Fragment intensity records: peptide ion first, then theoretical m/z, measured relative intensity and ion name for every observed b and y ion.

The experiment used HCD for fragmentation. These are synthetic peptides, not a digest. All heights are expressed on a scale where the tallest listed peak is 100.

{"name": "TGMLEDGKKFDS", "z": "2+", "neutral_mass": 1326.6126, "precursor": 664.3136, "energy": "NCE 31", "peaks": [[159.076, 34, "b2"], [221.077, 13, "y2"], [290.117, 100, "b3"], [403.201, 20, "b4"], [496.240, 35, "y4"], [519.759, 47, "y9++"], [554.279, 16, "b10++"], [585.279, 27, "y10++"], [611.792, 41, "b11++"], [613.790, 14, "y11++"], [647.271, 14, "b6"], [681.357, 40, "y6"], [796.384, 56, "y7"], [925.426, 84, "y8"], [1038.510, 54, "y9"]]}

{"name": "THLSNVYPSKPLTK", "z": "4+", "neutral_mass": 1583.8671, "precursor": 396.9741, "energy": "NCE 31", "peaks": [[147.113, 15, "y1"], [239.114, 34, "b2"], [248.160, 18, "y2"], [257.497, 6, "y7+++"], [337.216, 2, "y6++"], [352.198, 28, "b3"], [361.245, 4, "y3"], [385.742, 100, "y7++"], [439.230, 10, "b4"], [458.297, 53, "y4"], [467.274, 4, "y8++"], [553.273, 39, "b5"], [564.296, 2, "b10++"], [586.392, 12, "y5"], [652.341, 52, "b6"], [673.424, 50, "y6"], [770.477, 8, "y7"]]}

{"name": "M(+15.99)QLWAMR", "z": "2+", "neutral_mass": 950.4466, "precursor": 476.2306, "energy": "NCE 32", "peaks": [[175.119, 50, "y1"], [276.101, 32, "b2"], [282.142, 2, "y4++"], [306.159, 15, "y2"], [377.197, 46, "y3"], [389.185, 20, "b3"], [563.276, 100, "y4"], [676.360, 82, "y5"], [804.419, 15, "y6"]]}

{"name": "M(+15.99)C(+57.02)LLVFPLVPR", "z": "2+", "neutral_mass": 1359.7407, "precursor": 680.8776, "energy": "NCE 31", "peaks": [[175.119, 3, "y1"], [272.172, 26, "y2"], [291.192, 2, "y5++"], [308.073, 75, "b2"], [371.240, 4, "y3"], [421.157, 93, "b3"], [484.324, 2, "y4"], [534.241, 25, "b4"], [581.377, 67, "y5"], [633.310, 7, "b5"], [728.445, 100, "y6"], [780.378, 1, "b6"], [827.514, 96, "y7"], [940.598, 95, "y8"], [1053.682, 43, "y9"], [1213.713, 7, "y10"]]}

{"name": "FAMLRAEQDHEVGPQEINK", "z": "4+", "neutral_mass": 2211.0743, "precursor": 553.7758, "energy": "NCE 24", "peaks": [[131.081, 2, "y2++"], [147.113, 6, "y1"], [219.113, 18, "b2"], [261.156, 6, "y2"], [364.701, 5, "y6++"], [374.240, 5, "y3"], [393.211, 2, "y7++"], [443.540, 8, "b11+++"], [476.563, 4, "b12+++"], [503.282, 9, "y4"], [570.607, 5, "b15+++"], [575.796, 4, "y10++"], [583.955, 3, "y15+++"], [621.650, 13, "y16+++"], [631.341, 3, "y5"], [664.806, 7, "b11++"], [665.330, 100, "y17+++"], [689.009, 63, "y18+++"], [689.330, 66, "b18+++"], [714.340, 4, "b12++"], [742.851, 16, "b13++"], [785.415, 8, "y7"], [855.407, 3, "b15++"], [884.484, 5, "y8"], [919.928, 3, "b16++"]]}

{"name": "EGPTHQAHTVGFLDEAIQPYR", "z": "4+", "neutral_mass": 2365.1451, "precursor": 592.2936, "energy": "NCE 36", "peaks": [[175.119, 29, "y1"], [187.071, 1, "b2"], [218.121, 8, "y3++"], [282.150, 1, "y4++"], [338.182, 9, "y2"], [338.692, 1, "y5++"], [385.172, 1, "b4"], [429.696, 3, "b8++"], [435.235, 100, "y3"], [480.220, 8, "b9++"], [522.231, 4, "b5"], [529.754, 5, "b10++"], [558.265, 25, "b11++"], [563.294, 62, "y4"], [631.799, 24, "b12++"], [650.289, 4, "b6"], [661.334, 1, "y17+++"], [676.378, 33, "y5"], [688.341, 10, "b13++"], [721.326, 4, "b7"], [745.855, 32, "b14++"], [747.415, 10, "y6"], [810.376, 18, "b15++"], [845.895, 7, "b16++"], [858.385, 5, "b8"], [876.457, 3, "y7"], [959.433, 3, "b9"], [991.484, 2, "y8"], [991.498, 2, "y17++"], [1058.501, 4, "b10"], [1115.523, 3, "b11"], [1262.591, 3, "b12"], [1375.675, 1, "b13"]]}

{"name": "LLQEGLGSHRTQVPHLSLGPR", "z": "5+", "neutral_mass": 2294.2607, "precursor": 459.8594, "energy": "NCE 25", "peaks": [[175.119, 1, "y1"], [227.175, 31, "b2"], [265.158, 1, "y5++"], [272.172, 2, "y2"], [321.700, 5, "y6++"], [329.193, 12, "y3"], [355.234, 5, "b3"], [438.756, 15, "y8++"], [442.277, 16, "y4"], [454.265, 8, "y12+++"], [473.928, 1, "b13+++"], [484.277, 2, "b4"], [488.290, 1, "y9++"], [499.951, 10, "y13+++"], [506.279, 1, "b14+++"], [528.962, 11, "y14+++"], [529.309, 52, "y5"], [541.298, 10, "b5"], [546.301, 42, "b10++"], [547.969, 100, "y15+++"], [551.966, 6, "b15+++"], [585.664, 9, "y16+++"], [604.671, 49, "y17+++"], [642.393, 14, "y6"], [647.685, 55, "y18+++"], [660.855, 1, "b12++"], [690.371, 7, "y19+++"], [710.389, 2, "b13++"], [758.915, 1, "b14++"], [779.452, 1, "y7"], [821.450, 1, "y15++"], [876.505, 4, "y8"]]}

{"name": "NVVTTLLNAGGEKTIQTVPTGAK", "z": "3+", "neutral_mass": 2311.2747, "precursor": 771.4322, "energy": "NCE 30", "peaks": [[147.113, 5, "y1"], [214.119, 84, "b2"], [275.171, 10, "y3"], [313.187, 27, "b3"], [376.219, 4, "y4"], [414.235, 3, "b4"], [473.272, 100, "y5"], [572.340, 14, "y6"], [673.388, 10, "y7"], [693.883, 5, "y14++"], [729.402, 15, "y15++"], [786.423, 35, "y16++"], [801.446, 15, "y8"], [842.965, 38, "y17++"], [899.507, 25, "y18++"], [914.531, 12, "y9"], [950.031, 24, "y19++"], [1000.555, 74, "y20++"], [1015.578, 10, "y10"], [1050.089, 73, "y21++"], [1143.673, 3, "y11"], [1386.759, 5, "y14"], [1457.796, 4, "y15"], [1571.839, 4, "y16"]]}

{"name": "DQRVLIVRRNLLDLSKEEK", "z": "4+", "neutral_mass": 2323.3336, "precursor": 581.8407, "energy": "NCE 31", "peaks": [[147.113, 100, "y1"], [276.155, 46, "y2"], [367.208, 9, "y6++"], [405.198, 4, "y3"], [417.586, 5, "b10+++"], [455.281, 5, "b11+++"], [492.976, 19, "b12+++"], [531.318, 66, "b13+++"], [598.023, 12, "b15+++"], [620.325, 12, "y5"], [640.722, 27, "b16+++"], [683.736, 66, "b17+++"], [694.423, 19, "y17+++"], [726.750, 47, "b18+++"], [733.409, 70, "y6"], [750.928, 8, "y12++"]]}

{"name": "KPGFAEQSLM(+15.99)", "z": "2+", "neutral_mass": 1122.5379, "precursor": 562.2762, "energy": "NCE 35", "peaks": [[166.053, 100, "y1"], [226.155, 4, "b2"], [251.145, 1, "b5++"], [279.137, 16, "y2"], [283.176, 1, "b3"], [315.666, 1, "b6++"], [366.169, 2, "y3"], [379.695, 2, "b7++"], [423.211, 2, "b8++"], [430.245, 3, "b4"], [479.753, 1, "b9++"], [494.228, 1, "y4"], [501.282, 3, "b5"], [623.271, 1, "y5"], [630.325, 6, "b6"], [758.383, 6, "b7"], [845.415, 12, "b8"], [958.499, 9, "b9"]]}